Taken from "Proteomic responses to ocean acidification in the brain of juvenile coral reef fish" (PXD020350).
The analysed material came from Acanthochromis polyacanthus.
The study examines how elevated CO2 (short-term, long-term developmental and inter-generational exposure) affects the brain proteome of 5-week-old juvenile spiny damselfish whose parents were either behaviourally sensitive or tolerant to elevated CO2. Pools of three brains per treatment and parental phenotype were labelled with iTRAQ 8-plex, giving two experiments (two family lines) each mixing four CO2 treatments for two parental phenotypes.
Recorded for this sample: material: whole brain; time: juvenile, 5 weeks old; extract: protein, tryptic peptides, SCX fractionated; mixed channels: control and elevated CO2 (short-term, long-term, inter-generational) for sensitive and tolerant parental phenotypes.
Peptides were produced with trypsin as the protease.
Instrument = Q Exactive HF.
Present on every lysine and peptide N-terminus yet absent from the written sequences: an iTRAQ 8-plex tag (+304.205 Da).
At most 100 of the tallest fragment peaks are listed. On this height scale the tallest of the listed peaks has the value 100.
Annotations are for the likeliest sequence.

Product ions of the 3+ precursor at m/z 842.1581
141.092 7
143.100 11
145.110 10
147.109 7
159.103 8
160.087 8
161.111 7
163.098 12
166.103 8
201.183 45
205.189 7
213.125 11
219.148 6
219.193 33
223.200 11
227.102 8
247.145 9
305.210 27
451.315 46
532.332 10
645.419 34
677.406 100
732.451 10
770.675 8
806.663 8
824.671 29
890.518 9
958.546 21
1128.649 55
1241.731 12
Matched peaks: 677.406 is y3, 1128.649 is b8, 451.315 is y1, 645.419 is b3, 305.210 is intact tag, 958.546 is b6, 1241.731 is b9, 532.332 is b2, 732.451 is b4, 247.145 is internal-VF, 890.518 is y5, 227.102 is internal-PE, 219.148 is internal-VF-CO
Assignment: NLISPELGIVFFNVPEK
Confidence: 0.99
Mods: only the fixed ones
Monoisotopic mass: 2523.4562 Da
Error: -1.5 ppm
Backbone bonds with an ion: 9 of 16
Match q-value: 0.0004
Protein match: Microtubule-associated protein 1Aa (A0A3Q1ES06)
Protein positions: 356-372
Species: Acanthochromis polyacanthus
Measured neutral mass: 2523.452 Da
Order taken from the database: N1-L2, P5-E6, L7-G8, V10-F12, N13-V14, P15-E16